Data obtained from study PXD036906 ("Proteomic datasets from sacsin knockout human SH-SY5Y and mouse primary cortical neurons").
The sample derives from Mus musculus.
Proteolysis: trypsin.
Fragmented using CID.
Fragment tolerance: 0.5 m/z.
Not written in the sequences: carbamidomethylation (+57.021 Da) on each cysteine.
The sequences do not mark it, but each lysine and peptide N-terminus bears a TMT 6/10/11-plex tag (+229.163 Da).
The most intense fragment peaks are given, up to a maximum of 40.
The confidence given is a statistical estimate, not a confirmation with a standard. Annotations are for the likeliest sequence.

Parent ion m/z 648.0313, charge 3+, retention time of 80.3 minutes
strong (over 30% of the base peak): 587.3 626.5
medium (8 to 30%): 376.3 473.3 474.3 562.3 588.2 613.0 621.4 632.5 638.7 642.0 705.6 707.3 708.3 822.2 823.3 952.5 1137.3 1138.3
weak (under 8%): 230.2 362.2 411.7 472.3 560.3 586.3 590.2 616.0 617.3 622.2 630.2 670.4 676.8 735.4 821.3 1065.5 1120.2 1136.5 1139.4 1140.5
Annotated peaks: y1 376.3; y3 590.2; b4 586.3; b5²⁺ 362.2; b6²⁺ 411.7; b8²⁺ 562.3; b9²⁺ 613.0; b10²⁺ 676.8; y2-NH3 472.3; precursor-H2O³⁺ 642.0
First choice: DAAVHVWDTQTLK 0.99
Mods: only the fixed ones | Formula: C82[13C]8H142N20[15N]2O25 | Mass error: -0.2 ppm | Explained intensity: 17% | Cleavages seen: 7 of 12 | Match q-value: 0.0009 | Organism: Mus musculus | Observed mass: 1941.072 Da | Order not fixed by the main ion series: D1-V4, W7-D8, T11-L12